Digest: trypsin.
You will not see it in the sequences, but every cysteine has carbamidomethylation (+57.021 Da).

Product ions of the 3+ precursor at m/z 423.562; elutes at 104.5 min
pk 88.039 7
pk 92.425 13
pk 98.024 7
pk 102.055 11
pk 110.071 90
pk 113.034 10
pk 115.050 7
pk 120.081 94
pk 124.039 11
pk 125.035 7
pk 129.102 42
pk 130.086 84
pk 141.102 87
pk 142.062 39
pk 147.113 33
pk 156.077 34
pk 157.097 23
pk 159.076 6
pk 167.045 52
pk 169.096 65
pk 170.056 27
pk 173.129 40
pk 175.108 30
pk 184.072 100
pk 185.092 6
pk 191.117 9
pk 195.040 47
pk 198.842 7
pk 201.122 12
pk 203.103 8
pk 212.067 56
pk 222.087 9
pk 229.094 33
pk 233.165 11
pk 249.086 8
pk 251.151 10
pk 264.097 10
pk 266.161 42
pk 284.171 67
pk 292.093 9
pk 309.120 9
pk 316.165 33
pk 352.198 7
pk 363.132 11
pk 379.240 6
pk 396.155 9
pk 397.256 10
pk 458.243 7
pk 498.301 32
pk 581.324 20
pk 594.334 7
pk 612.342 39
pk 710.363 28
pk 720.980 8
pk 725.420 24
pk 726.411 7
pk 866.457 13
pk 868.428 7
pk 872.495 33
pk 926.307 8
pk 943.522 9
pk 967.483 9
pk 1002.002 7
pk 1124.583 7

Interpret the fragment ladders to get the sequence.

Precursor m/z = 423.562, charge = 3+, neutral mass = 1267.664 Da.

Start at 19.018 (water plus a proton) and follow the y series from the C-terminus:
y1 147.113: +128.095 = K
y2 284.171: +137.058 = H
y3 397.256: +113.085 = L/I
y4 498.301: +101.045 = T
y5 612.342: +114.041 = N
y6 725.420: +113.078 = L/I
y7 872.495: +147.075 = F
y8 943.522: +71.027 = A
Spacing between the final y ion and MH+: 325.15 = a stretch that the mass alone does not identify

Partial sequence: <gap 325.15>AFLNTLHK. Read L as L or I.

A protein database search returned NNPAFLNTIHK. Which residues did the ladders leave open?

- NNP: calculated 325.139, observed 325.15
The peptide's calculated mass is 1267.667 Da.

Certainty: 99%
Fragment matches: 120.081 imm. F, 110.071 imm. H, 130.086 y1-17, 284.171 y2, 212.067 b2-17, 266.161 y2-18, 129.102 y1-18, 612.342 y5, 316.165 internal PAF, 229.094 b2, 872.495 y7, 147.113 y1, 498.301 y4, 725.420 y6, 397.256 y3, 309.120 b3-17, 967.483 b9-18, 943.522 y8, 352.198 internal TIH, 594.334 y5-18